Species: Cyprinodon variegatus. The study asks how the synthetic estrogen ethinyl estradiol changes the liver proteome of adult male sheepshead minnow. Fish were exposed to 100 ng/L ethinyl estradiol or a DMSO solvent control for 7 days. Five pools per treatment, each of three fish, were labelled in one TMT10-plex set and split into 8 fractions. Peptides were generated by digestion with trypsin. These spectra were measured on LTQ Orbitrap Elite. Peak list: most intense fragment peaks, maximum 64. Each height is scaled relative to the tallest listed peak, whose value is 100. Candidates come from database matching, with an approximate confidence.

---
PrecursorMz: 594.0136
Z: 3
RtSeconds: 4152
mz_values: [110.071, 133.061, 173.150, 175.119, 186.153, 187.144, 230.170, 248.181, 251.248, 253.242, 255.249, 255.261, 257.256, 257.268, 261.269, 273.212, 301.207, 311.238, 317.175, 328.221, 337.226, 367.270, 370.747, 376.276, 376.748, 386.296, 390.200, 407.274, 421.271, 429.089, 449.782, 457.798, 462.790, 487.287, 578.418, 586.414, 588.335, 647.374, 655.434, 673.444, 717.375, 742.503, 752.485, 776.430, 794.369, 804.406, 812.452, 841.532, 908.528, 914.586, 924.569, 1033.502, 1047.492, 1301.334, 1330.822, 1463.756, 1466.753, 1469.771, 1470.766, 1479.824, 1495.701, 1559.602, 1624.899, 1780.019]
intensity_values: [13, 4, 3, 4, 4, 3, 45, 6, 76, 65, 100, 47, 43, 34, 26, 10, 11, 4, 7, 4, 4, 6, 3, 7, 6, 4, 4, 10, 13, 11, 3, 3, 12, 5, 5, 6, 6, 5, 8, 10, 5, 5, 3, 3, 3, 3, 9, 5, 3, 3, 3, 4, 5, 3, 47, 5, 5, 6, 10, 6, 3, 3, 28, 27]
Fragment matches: 376.276 is y1, 367.270 is y2²⁺, 647.374 is y7²⁺, 1479.824 is y8, 301.207 is b1, 487.287 is b2, 588.335 is b3, 717.375 is b4, 804.406 is b5, 1047.492 is b7, 273.212 is a1, 1780.019 is parent, 230.170 is intact tag
Best hit: [TMT6plex]-AWTESQDK[TMT6plex]K[TMT6plex]
Confidence: highly likely, 90%
Mods: a TMT 6/10/11-plex tag on the N-terminus, a TMT 6/10/11-plex tag on K8 and a TMT 6/10/11-plex tag on K9 | Elemental formula: C71[13C]12H133N16[15N]3O23 | Mass error: +3.1 ppm | Matched intensity: 17% | Taxon: Cyprinodon variegatus | Stretches of unproven order: Q6-D7